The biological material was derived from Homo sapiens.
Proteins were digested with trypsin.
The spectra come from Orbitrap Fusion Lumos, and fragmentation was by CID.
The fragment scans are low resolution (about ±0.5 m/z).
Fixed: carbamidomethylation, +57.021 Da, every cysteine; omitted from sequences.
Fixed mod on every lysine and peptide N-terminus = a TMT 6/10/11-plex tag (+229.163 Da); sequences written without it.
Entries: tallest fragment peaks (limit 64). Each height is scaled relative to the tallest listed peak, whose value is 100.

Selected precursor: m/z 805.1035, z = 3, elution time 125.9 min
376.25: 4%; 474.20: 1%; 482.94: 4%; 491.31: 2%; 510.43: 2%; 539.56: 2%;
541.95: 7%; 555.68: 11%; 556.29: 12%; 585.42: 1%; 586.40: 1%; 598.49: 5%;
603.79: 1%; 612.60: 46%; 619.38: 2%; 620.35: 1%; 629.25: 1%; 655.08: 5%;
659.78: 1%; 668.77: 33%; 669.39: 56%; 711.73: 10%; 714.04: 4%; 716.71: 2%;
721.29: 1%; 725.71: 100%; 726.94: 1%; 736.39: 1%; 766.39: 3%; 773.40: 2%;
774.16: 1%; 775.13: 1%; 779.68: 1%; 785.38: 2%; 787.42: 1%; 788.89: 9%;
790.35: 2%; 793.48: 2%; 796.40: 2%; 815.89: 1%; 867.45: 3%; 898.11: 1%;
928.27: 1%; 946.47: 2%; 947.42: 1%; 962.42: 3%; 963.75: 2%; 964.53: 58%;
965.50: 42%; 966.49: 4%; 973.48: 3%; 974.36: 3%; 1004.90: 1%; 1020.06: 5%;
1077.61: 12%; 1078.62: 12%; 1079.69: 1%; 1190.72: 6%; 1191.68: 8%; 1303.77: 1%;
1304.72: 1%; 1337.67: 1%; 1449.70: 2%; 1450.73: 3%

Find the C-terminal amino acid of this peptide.
Lysine, written K.

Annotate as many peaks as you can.
- 376.25: y1 +K
- 619.38: y3 +QD
- 766.39: y4 +F
- 867.45: y5 +T
- 964.53: y6 +P
- 482.94: y6 2+
- 1077.61: y7 +I
- 1190.72: y8 +I
- 1303.77: y9 +L
- 973.48: b7
- 555.68: b8 2+ +H
- 612.60: b9 2+ +L
- 668.77: b10 2+ +I
- 725.71: b11 2+ +I
- 946.47: y6-H2O
- 711.73: y10-H2O 2+
- 620.35: y3 13C
- 947.42: y6-H2O 13C
- 965.50: y6 13C

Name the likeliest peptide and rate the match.
ENVGPSCHLIIPTFQDK
Confidence: confident

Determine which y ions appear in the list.
y1, y3, y4, y5, y6, y7, y8 and y9.